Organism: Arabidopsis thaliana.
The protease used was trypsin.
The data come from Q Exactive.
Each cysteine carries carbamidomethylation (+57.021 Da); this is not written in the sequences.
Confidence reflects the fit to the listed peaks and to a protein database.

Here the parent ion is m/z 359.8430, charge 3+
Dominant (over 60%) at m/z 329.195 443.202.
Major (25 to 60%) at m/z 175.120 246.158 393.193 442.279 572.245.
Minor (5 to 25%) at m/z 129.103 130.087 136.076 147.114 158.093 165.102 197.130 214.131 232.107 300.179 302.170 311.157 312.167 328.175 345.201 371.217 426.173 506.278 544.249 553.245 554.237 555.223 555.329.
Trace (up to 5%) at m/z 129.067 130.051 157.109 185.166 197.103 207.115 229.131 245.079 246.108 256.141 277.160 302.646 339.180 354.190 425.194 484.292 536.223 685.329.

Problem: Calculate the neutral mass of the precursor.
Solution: 1076.507 Da. Working: subtract the proton mass 1.00728 from the m/z, then multiply by 3.

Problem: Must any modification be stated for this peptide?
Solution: Yes. To report: oxidation on M7.

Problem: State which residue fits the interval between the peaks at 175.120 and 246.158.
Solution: The gap amounts to 71.038; the matching residue is alanine (A) at residue mass 71.037.

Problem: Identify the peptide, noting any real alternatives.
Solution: RGNDEIM[Oxidation]AR
How sure: firm, 99%
Alternatives: none

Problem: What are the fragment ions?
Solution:
  175.120 y1
  246.158 y2
  393.193 y3
  197.103 y3(2+)
  506.278 y4
  214.131 b2
  328.175 b3
  443.202 b4
  572.245 b5
  685.329 b6
  157.109 y1-H2O
  158.093 y1-NH3
  229.131 y2-NH3
  329.195 y3-CH4SO
  165.102 y3-CH4SO(2+)
  442.279 y4-CH4SO
  425.194 b4-H2O
  426.173 b4-NH3
  554.237 b5-H2O
  555.223 b5-NH3
  300.179 a3
  544.249 a5
  245.079 DE internal

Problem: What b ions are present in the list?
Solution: b2, b3, b4, b5 and b6.

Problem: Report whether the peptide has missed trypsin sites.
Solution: Number missed: 1, directly after R1.

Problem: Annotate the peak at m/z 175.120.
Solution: You are looking at y1 at m/z 175.120, which corresponds to the last residue (R), charge 1+.

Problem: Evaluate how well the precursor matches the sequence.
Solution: The m/z should be 359.8417 in theory, so the error is +3.6 ppm.